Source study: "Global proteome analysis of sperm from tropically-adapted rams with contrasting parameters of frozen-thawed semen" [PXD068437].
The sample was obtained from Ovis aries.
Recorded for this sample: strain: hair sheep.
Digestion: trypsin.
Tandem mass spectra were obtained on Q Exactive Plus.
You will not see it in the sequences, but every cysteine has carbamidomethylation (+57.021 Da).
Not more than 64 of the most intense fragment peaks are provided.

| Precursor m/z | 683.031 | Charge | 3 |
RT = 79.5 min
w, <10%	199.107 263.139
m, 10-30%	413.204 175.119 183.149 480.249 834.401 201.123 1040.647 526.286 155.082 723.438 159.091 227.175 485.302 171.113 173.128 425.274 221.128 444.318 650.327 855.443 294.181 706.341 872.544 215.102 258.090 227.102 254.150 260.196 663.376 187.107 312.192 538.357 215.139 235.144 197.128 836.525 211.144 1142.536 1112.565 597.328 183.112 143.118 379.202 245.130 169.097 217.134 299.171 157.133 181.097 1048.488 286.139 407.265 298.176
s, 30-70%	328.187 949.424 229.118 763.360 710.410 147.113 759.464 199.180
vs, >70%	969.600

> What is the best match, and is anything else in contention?
IGQPTLLLYVDAGPETMTK - 99%

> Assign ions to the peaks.
y1: 147.113
y3: 379.202
y4: 480.249
y6: 706.341
y7: 763.360
y8: 834.401
y9: 949.424
y10: 1048.488
b2: 171.113
b3: 299.171
b7: 723.438
b8: 836.525
y3-H2O++: 181.097
a2: 143.118
int(VDA): 286.139
int(PTL-H2O): 294.181
int(PTL): 312.192
int(PTLL): 425.274
int(PTLLL): 538.357

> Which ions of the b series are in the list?
b2, b3, b7 and b8.